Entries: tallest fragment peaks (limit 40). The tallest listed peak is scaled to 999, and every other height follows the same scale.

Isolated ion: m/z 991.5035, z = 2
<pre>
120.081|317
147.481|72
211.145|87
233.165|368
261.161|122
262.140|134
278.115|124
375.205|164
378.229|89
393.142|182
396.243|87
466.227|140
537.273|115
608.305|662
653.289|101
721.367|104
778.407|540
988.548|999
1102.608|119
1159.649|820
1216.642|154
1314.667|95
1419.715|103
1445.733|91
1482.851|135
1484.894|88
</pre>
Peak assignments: 120.081 Imm-F | 211.145 int PI | 233.165 a2 | 261.161 b2 | 262.140 y2 | 278.115 int NY | 375.205 b3 | 393.142 int NYD | 466.227 y4 | 537.273 y5 | 608.305 y6 | 653.289 b5 | 778.407 y8 | 988.548 y10 | 1102.608 y11 | 1216.642 y12 | 1445.733 b13
Peptide call: FLNYDLNNPIGIAAGFDK
Match confidence: 99%
Formula: C92H136N22O27; Mass error: -1.0 ppm; Intensity explained: 74%; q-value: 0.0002; Taxon: Trichoplusia ni; Observed mass: 1980.992 Da

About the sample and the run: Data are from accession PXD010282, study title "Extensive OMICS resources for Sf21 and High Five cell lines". Organisms in this study: Spodoptera frugiperda and Trichoplusia ni. Sample conditions: strain: High Five; material: cells; extract: tryptic peptides, high pH reversed-phase prefractionated; method: MaxQuant Andromeda peak list, HCD FTMS. The enzyme used for digestion was trypsin. Fragments with a clear isotope pattern were recalculated as singly charged ions.